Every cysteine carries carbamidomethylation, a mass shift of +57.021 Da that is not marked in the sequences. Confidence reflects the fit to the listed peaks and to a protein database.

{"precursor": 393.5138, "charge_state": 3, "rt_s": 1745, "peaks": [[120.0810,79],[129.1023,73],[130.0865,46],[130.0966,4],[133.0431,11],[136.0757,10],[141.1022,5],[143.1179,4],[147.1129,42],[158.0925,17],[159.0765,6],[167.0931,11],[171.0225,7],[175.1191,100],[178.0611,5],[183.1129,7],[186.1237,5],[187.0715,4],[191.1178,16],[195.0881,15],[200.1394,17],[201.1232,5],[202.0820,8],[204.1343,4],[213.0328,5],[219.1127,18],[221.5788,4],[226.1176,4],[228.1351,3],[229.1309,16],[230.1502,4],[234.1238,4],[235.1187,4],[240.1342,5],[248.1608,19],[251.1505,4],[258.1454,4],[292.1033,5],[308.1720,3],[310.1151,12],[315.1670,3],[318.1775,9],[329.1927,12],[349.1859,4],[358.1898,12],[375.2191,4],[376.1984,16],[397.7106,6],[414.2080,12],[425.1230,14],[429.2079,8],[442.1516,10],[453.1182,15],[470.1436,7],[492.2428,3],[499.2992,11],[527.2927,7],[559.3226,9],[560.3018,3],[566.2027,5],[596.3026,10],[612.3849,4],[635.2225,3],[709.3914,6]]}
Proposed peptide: CDGHLSNFTK (90%)
Modifications: only the fixed ones; Chemical formula: C49H75N15O17S; Monoisotopic mass: 1177.5186 Da; Mass error: +0.8 ppm; Explained intensity: 41%; Backbone bonds with an ion: 4 of 9; Species: Treponema denticola; Precursor neutral mass: 1177.520 Da; Order not shown by the fragments: C1-H4, S6-F8
What each peak is: 120.0810 Imm-F, 129.1023 y1-H2O, 130.0865 y1-NH3, 147.1129 y1, 248.1608 y2, 310.1151 internal-DGH, 133.0431 a1, 596.3026 y5, 442.1516 a4, 470.1436 b4, 709.3914 y6, 230.1502 y2-H2O, 492.2428 y4-NH3, 315.1670 internal-LSN, 308.1720 internal-GHL

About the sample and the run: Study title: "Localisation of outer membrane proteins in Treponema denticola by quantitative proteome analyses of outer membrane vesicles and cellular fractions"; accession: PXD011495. Taxonomy: Treponema denticola ATCC 35405. Sample details: strain: ATCC 35405. Digestion protease: trypsin. The spectra come from Q Exactive, and fragmentation was by HCD.